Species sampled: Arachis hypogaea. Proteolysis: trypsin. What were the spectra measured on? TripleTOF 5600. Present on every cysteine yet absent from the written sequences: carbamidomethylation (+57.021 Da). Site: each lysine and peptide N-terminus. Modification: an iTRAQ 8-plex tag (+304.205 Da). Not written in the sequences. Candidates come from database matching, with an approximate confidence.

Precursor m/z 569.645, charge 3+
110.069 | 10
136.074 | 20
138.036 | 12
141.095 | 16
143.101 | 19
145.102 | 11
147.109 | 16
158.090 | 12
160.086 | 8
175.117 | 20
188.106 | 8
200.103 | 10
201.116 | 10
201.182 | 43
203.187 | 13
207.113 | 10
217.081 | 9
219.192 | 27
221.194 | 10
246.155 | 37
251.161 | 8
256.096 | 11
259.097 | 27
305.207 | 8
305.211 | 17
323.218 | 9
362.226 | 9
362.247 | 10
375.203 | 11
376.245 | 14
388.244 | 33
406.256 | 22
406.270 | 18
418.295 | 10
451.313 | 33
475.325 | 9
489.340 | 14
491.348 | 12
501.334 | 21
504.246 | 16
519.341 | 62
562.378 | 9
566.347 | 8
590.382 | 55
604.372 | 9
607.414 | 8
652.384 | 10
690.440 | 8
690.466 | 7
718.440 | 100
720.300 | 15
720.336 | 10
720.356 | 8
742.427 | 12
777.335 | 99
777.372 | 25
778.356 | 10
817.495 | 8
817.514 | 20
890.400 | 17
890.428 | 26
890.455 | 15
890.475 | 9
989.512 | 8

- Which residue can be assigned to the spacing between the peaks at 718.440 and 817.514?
  Measured gap 99.074 versus residue mass 99.068: a match to valine (V).

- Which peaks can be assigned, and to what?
  y1-NH3	158.09
y1	175.12
y3^2	188.11
internal AQ	200.10
internal SE	217.08
y2	246.16
intact tag	305.21
y3	375.20
b1	406.26
a2	491.35
b2-H2O	501.33
y4	504.25
b2	519.34
a3	562.38
b3	590.38
b4	718.44
y7	777.34
b5	817.51
y8	890.43

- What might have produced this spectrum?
  TLAQVIGSEEEAR (99%)